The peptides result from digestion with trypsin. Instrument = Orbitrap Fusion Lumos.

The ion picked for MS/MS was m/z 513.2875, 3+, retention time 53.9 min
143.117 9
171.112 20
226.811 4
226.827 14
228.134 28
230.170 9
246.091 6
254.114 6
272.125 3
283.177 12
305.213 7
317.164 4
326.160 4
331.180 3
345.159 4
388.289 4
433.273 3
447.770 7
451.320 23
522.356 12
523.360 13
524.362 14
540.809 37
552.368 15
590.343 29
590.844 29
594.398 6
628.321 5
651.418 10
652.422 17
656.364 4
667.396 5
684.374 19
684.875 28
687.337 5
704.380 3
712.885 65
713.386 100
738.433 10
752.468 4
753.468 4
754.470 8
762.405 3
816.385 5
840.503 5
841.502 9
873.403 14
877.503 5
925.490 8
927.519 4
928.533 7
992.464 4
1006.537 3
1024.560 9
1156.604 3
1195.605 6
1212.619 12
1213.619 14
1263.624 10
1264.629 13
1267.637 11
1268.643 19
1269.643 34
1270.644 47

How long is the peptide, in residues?
It has 11 residues.

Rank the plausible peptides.
LGGMVWRADTK[+304.2071] [99%]

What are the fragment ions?
* 143.117 = a2
* 171.112 = b2
* 228.134 = b3
* 246.091 = internal-GGM
* 305.213 = intact tag
* 345.159 = internal-GGMV
* 447.770 = y5++
* 451.320 = y1
* 540.809 = y6++
* 552.368 = y2
* 590.343 = y7++
* 590.844 = y7++ iso1
* 667.396 = y3
* 684.374 = y9++
* 684.875 = y9++ iso1
* 712.885 = y10++
* 713.386 = y10++ iso1
* 738.433 = y4
* 877.503 = y5-NH3